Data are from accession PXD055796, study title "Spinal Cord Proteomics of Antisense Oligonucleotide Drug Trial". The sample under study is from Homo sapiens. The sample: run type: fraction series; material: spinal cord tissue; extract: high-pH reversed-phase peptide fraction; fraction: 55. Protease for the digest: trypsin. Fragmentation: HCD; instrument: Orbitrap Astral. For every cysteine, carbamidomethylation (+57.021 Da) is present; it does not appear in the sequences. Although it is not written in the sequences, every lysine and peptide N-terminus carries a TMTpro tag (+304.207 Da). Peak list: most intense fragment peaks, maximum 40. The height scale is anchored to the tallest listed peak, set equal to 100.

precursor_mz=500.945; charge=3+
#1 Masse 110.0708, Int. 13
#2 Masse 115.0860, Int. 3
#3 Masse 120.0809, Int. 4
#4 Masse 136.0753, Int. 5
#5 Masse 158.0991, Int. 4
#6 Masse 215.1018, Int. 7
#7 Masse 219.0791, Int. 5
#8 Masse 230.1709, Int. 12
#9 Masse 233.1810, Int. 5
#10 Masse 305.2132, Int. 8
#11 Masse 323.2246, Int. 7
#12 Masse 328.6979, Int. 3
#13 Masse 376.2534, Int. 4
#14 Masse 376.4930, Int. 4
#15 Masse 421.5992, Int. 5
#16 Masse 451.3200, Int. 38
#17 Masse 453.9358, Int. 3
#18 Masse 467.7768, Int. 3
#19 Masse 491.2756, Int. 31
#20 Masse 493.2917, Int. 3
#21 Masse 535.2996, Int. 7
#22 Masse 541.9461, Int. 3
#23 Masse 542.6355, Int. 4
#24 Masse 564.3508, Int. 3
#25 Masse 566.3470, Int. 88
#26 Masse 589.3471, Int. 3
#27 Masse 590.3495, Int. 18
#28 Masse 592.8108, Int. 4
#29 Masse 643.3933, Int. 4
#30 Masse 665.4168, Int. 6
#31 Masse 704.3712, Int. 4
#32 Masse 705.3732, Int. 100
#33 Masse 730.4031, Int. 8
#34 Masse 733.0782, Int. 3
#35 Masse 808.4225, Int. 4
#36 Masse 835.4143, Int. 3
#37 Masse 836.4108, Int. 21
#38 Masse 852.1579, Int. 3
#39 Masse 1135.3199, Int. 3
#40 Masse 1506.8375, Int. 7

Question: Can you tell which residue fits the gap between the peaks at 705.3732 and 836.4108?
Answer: Difference 131.0376, in line with methionine (M) (residue mass 131.0405).

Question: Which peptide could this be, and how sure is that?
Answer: ADVDMVDK
How sure: near certain

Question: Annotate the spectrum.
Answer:
| m/z | ion |
|---|---|
| 215.1018 | internal-DV |
| 305.2132 | cleaved tag |
| 376.2534 | b1 |
| 451.3200 | y1 |
| 491.2756 | b2 |
| 566.3470 | y2 |
| 590.3495 | b3 |
| 665.4168 | y3 |
| 705.3732 | b4 |
| 808.4225 | a5 |
| 836.4108 | b5 |

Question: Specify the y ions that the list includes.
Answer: y1, y2 and y3.